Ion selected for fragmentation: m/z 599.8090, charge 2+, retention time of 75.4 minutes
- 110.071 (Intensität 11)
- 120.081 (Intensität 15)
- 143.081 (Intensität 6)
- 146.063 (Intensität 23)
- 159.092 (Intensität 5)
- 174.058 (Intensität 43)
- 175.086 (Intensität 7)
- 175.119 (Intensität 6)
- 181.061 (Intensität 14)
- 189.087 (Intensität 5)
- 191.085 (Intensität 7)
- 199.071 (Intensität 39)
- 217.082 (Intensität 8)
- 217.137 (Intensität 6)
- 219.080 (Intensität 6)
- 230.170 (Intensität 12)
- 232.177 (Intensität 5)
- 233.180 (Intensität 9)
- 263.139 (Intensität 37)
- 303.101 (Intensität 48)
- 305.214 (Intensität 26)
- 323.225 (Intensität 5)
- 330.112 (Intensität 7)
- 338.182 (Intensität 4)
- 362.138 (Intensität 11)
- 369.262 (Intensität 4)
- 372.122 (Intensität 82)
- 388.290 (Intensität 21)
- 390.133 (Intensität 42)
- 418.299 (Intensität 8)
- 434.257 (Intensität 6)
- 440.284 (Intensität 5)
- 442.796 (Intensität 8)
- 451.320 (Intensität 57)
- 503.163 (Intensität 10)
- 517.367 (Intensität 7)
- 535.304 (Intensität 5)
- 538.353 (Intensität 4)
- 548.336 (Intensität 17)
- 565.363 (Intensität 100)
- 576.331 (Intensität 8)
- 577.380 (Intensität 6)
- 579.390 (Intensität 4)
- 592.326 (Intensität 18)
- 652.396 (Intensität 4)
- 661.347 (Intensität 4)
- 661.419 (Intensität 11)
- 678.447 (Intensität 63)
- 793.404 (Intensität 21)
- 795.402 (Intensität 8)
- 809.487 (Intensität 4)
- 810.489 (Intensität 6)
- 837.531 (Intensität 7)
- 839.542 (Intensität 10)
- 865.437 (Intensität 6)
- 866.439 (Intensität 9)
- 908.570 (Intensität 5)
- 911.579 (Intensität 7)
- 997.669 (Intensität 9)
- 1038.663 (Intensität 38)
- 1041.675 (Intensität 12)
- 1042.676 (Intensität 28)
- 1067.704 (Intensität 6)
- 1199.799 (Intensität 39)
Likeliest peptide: [Acetyl]-MESMLNK[TMTpro] (confidence 99%)
Elemental formula: C44[13C]7H88N10[15N]2O16S2
Monoisotopic mass: 1197.6058 Da
Bonds covered: 6 of 6
Order not shown by the fragments: none
Ions assigned: 451.320 [y1]; 565.363 [y2]; 678.447 [y3]; 809.487 [y4]; 174.058 [b1]; 303.101 [b2]; 390.133 [b3]; 548.336 [y2-NH3]; 661.419 [y3-NH3]; 372.122 [b3-H2O]; 503.163 [b4-H2O]; 146.063 [a1]; 362.138 [a3]; 189.087 [int(ES-CO)]; 191.085 [int(SM-CO)]; 199.071 [int(ES-H2O)]; 217.082 [int(ES)]; 219.080 [int(SM)]; 305.214 [cleaved tag]

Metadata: Sample origin: Rattus norvegicus. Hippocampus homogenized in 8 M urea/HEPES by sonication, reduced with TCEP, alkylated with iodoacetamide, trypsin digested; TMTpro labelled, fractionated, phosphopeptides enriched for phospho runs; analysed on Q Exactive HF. Sample details: material: hippocampus; time: aged (70 weeks old at start); tmt mix: ethanol gavage and water gavage rats; fraction: 23. For digestion, trypsin was used. Analysis was carried out on Q Exactive HF.